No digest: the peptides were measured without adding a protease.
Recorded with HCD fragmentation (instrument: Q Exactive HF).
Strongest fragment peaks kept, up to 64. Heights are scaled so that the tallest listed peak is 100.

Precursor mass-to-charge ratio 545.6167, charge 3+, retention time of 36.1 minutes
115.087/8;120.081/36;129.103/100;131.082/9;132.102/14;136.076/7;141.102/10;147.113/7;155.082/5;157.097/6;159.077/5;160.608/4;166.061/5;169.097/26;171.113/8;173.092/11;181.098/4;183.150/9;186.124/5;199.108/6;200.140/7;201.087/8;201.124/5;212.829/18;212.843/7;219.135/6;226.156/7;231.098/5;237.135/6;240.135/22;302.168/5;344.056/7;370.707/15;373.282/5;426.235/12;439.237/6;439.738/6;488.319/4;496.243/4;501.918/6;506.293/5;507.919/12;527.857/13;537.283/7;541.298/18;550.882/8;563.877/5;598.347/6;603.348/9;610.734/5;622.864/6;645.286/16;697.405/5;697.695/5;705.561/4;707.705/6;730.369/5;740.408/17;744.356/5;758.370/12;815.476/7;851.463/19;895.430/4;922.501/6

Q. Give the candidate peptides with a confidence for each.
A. RETEELHHDRVTL
Chance of being right: 99%
Alternative assignments: none

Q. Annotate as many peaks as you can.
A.
m/z 132.102: y1+
m/z 370.707: y6++
m/z 439.237: y7++
m/z 439.738: y7++ isotope
m/z 488.319: y4+
m/z 603.348: y5+
m/z 645.286: b5+
m/z 740.408: y6+
m/z 758.370: b6+
m/z 895.430: b7+

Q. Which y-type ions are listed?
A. y1, y4, y5, y6 and y7.

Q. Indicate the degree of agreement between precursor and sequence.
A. The theoretical m/z is 545.6130, which gives an error of +6.7 ppm.

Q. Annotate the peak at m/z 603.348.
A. The annotation at m/z 603.348 is y5+, which stands for the last 5 residues (DRVTL), charge 1+.